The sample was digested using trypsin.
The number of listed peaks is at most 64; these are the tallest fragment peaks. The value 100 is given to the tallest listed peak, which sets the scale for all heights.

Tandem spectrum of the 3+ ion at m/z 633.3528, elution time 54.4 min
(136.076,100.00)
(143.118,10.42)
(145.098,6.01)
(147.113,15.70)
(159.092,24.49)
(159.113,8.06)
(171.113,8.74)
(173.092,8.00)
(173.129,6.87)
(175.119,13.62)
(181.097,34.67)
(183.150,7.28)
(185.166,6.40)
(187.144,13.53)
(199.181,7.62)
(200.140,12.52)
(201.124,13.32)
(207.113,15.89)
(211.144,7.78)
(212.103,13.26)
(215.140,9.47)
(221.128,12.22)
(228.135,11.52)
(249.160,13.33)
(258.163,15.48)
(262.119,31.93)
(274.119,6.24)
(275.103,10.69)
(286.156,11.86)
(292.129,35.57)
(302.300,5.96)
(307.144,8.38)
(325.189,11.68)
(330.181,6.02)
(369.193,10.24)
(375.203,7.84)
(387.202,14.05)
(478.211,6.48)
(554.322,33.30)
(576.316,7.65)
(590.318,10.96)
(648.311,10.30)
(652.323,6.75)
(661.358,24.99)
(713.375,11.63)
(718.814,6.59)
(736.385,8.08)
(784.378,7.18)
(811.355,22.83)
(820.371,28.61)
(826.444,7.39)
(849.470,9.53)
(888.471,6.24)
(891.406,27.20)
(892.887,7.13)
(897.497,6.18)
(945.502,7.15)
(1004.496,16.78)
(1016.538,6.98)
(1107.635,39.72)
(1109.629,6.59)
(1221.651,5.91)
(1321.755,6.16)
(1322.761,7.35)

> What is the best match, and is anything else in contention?
#1 YQWVTLPLALHGVIC(+57.02)K (confidence 99%)

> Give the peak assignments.
147.113 → y1+ +K
307.144 → y2+ +C(+57.02)
576.316 → y5+ +GVI
713.375 → y6+ +H
897.497 → y8+ +AL
1107.635 → y10+ +PL
554.322 → y10++
1321.755 → y12+ +TL
292.129 → b2+ +YQ
478.211 → b3+ +W
888.471 → b7+
274.119 → b2-H2O+
275.103 → b2-NH3+
369.193 → WVT-H2O internal
387.202 → WVT internal
136.076 → imm. Y
159.092 → imm. W
1322.761 → y12+ isotope

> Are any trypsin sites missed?
Zero missed sites.

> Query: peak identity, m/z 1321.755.
It is y12+ at m/z 1321.755: the last 12 residues (TLPLALHGVICK), charge 1+.

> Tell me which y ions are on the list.
y1, y2, y5, y6, y8, y10 and y12.

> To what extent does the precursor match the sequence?
The calculated m/z equals 633.3501; accordingly, the error equals +4.3 ppm.